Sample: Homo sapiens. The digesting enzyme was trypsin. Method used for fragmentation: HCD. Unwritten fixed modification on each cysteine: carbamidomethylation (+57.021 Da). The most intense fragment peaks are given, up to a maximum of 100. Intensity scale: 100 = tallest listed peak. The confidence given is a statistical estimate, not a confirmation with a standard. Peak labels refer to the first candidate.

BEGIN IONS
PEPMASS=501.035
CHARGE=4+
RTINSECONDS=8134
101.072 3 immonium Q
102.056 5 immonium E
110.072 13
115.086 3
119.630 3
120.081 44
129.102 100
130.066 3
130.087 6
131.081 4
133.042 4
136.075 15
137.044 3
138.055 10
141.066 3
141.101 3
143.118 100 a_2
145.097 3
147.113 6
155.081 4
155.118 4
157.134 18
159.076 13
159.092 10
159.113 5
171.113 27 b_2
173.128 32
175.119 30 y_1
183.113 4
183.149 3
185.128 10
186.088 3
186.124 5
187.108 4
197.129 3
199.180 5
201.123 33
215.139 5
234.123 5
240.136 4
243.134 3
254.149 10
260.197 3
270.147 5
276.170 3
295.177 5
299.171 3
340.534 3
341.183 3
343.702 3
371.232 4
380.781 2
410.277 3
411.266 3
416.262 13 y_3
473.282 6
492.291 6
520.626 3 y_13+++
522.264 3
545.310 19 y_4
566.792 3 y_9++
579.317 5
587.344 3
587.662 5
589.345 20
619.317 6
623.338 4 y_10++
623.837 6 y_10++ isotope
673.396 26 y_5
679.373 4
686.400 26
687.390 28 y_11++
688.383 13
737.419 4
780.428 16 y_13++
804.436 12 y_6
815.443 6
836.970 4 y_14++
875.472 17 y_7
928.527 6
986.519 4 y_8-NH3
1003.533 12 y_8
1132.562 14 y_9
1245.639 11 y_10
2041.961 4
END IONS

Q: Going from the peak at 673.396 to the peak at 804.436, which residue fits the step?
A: The interval measures 131.040 and matches methionine (M), residue mass 131.040.

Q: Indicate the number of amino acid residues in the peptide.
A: Peptide length = 18 residues.

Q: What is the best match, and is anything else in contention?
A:
* AVASLSVKLEQAMKEIQR: 99%
Probable co-eluting peptide: IANFKIEPPGLFR, 3+, precursor 501.29. Ions: b_2 185.13, b_3 299.17, y_4 492.29, y_5 589.35, y_6 686.40, y_7 815.44, y_8 928.53